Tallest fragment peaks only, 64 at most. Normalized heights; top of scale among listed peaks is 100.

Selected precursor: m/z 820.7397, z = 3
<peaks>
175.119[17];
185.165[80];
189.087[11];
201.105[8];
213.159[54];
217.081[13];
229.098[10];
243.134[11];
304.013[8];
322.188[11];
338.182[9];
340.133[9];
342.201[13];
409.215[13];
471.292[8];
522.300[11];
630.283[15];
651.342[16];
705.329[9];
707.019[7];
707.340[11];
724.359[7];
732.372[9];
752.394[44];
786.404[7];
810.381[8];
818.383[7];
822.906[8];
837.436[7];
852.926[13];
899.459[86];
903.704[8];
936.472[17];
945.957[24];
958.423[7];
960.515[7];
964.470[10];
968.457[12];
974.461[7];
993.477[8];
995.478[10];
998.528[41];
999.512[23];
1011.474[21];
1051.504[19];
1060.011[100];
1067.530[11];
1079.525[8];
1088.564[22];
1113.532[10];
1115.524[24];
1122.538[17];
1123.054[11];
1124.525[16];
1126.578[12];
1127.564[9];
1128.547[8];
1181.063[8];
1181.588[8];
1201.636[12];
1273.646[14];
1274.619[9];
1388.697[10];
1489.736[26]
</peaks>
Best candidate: VIEPMGESKTDFQVFTELAYR (almost certain)
Monoisotopic mass: 2459.2043 Da; Precursor error: -2.8 ppm; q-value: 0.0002; Measured neutral mass: 2459.197 Da; Stretches of unproven order: G6-E7, S8-K9
Peak identities:
- y18(2+), 1060.01
- y7, 899.46
- a2, 185.17
- b2, 213.16
- y6, 752.39
- y8, 998.53
- y12, 1489.74
- y16(2+), 945.96
- y19-18(2+), 1115.52
- y17(2+), 1011.47
- y18-17(2+), 1051.50
- y1, 175.12
- y19(2+), 1124.53
- y5, 651.34
- y10, 1273.65
- y14(2+), 852.93
- b3, 342.20
- int. ES, 217.08
- y3, 409.22
- y9, 1126.58
- y4, 522.30
- int. IE, 243.13
- int. ES-28, 189.09
- y11, 1388.70
- int. PM, 229.10
- y2, 338.18
- y20(2+), 1181.06
- int. PM-28, 201.11

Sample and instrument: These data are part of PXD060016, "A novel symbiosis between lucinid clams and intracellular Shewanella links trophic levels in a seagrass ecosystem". Gill proteins extracted in SDT buffer and digested with trypsin by FASP; 800 ng of peptides separated on a 75 cm C18 column with a 140 min gradient; Q Exactive HF data-dependent top-15 HCD acquisition. Recorded for this sample: organism: Loripes orbiculatus with symbionts (Candidatus Thiodiazotropha taylori, Shewanella sp.); material: gill tissue; setting: intertidal seagrass sediment. Peptides were produced with trypsin as the protease. Acquisition details: instrument Q Exactive HF, fragmentation HCD.